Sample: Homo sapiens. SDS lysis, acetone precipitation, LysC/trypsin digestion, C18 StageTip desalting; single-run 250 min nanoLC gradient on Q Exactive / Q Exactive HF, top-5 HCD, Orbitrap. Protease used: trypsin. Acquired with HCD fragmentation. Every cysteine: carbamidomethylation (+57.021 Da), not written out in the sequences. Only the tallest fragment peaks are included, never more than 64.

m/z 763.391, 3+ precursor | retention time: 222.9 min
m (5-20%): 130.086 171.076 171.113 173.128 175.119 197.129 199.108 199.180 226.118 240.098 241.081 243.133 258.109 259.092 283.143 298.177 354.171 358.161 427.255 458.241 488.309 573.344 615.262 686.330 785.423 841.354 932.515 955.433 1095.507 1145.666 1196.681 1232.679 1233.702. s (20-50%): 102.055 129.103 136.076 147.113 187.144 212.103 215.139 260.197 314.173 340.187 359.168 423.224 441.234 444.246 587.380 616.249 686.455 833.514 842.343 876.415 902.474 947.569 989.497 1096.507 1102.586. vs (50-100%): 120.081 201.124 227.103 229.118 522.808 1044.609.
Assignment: VEEQ[+0.9840]EPELTSTPNFVVEVIK
Probability correct: 95%
Other possibilities: none in contention
Chemical formula: C102H162N22O37
Calculated mass: 2287.1471 Da
Intensity explained: 65%
Cleavages seen: 13 of 19
Protein: Complement component 1 Q subcomponent-binding protein, mitochondrial (C1QBP, Q07021)
Organism: Homo sapiens
Measured neutral mass: 2287.151 Da
Fragment assignments: imm(E) at 102.055, imm(F) at 120.081, y1-H2O at 129.103, y1-NH3 at 130.086, y1 at 147.113, internal TP-CO at 171.113, internal LT-CO at 187.144, internal LT-H2O at 197.129, internal TP at 199.108, a2 at 201.124, internal PN at 212.103, internal LT at 215.139, internal EP at 227.103, b2 at 229.118, internal EE-H2O at 241.081, internal EL at 243.133, internal EE at 259.092, y2 at 260.197, internal PEL at 340.187, b3 at 358.161, internal VVEV at 427.255, internal PELT at 441.234, internal PNFV at 458.241, y4 at 488.309, y9²⁺ at 522.808, y5 at 587.380, b5 at 616.249, y7 at 833.514, b7 at 842.343, b8 at 955.433, y9 at 1044.609, y10 at 1145.666, y11 at 1232.679